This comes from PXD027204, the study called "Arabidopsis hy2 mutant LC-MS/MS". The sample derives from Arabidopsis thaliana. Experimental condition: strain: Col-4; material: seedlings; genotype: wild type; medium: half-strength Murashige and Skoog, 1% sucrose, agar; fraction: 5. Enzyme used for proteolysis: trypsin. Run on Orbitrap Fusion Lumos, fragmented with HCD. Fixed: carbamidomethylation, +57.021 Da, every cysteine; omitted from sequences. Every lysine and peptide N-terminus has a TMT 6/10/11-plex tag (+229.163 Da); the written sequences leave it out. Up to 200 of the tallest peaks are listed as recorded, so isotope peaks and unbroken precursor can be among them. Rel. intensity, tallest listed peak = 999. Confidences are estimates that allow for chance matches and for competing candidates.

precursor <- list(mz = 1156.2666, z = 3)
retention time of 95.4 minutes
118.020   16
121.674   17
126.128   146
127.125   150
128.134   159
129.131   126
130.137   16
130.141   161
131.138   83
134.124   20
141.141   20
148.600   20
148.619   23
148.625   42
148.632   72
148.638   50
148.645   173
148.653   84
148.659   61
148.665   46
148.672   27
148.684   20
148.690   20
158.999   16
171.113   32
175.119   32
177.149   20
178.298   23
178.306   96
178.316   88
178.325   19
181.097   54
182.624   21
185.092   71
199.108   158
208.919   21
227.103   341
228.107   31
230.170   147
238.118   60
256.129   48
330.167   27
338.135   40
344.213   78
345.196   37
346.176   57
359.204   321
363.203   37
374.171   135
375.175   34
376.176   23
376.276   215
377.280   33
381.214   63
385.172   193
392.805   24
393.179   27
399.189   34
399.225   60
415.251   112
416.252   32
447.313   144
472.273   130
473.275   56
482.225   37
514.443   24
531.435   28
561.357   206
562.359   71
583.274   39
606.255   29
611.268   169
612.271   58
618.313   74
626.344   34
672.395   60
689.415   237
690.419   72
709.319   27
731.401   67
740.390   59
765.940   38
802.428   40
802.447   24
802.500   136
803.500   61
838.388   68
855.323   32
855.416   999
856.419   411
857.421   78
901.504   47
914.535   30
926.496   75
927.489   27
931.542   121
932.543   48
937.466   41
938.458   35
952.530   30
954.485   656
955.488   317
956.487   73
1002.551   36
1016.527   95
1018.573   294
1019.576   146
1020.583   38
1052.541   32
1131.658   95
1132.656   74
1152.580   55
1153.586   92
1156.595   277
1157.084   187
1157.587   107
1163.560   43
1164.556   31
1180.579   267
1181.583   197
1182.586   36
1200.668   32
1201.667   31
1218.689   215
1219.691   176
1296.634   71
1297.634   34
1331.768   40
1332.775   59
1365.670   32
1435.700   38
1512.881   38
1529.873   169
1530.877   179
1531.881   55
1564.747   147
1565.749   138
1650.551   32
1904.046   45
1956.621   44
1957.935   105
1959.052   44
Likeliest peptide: NAGPGNDVPEPSAEPEFPTLSLSEIQNAK (99%)
Modified residues: only the fixed ones
Formula: C146[13C]8H242N36[15N]2O52
Theoretical neutral mass: 3465.7669 Da
Precursor mass error: +3.2 ppm
Share of listed intensity explained: 73%
Cleavages seen: 21 of 28
Observed mass: 3465.778 Da
Residues whose order the peaks leave open: P4-G5, P9-E10, P11-A13, P15-F17, P18-T19
Marked peaks: 376.276 y1, 447.313 y2, 561.357 y3, 689.415 y4, 802.500 y5, 931.542 y6, 1018.573 y7, 1131.658 y8, 1218.689 y9, 1331.768 y10, 1529.873 y12, 344.213 b1, 415.251 b2, 472.273 b3, 626.344 b5, 740.390 b6, 855.416 b7, 954.485 b8, 1180.579 b10, 1435.700 b13, 1564.747 b14, 672.395 y4-NH3, 1200.668 y9-H2O, 838.388 b7-NH3, 937.466 b8-NH3, 1163.560 b10-NH3, 926.496 a8, 1152.580 a10, 171.113 int PT-CO, 181.097 int PT-H2O, 185.092 int PS, 199.108 int PT, 227.103 int PE, 238.118 int PSA-H2O, 256.129 int PSA, 330.167 int LSE, 346.176 int FPT, 374.171 int PEF, 385.172 int EPSA, 399.225 int PTLS, 482.225 int PEPSA, 611.268 int PEPSAE, 230.170 whole tag, 126.128 tag reporter, 127.125 tag reporter, 128.134 tag reporter, 129.131 tag reporter, 130.137 tag reporter, 130.141 tag reporter, 131.138 tag reporter, 228.107 int PE M+1, 375.175 int PEF M+1, 377.280 y1 M+1, 416.252 b2 M+1, 473.275 b3 M+1, 562.359 y3 M+1, 612.271 int PEPSAE M+1, 690.419 y4 M+1, 803.500 y5 M+1, 856.419 b7 M+1, 857.421 b7 M+2, 932.543 y6 M+1, 955.488 b8 M+1, 956.487 b8 M+2, 1019.576 y7 M+1, 1020.583 y7 M+2, 1132.656 y8 M+1, 1164.556 b10-NH3 M+1, 1181.583 b10 M+1, 1182.586 b10 M+2, 1201.667 y9-H2O M+1, 1219.691 y9 M+1, 1332.775 y10 M+1, 1530.877 y12 M+1, 1531.881 y12 M+2, 1565.749 b14 M+1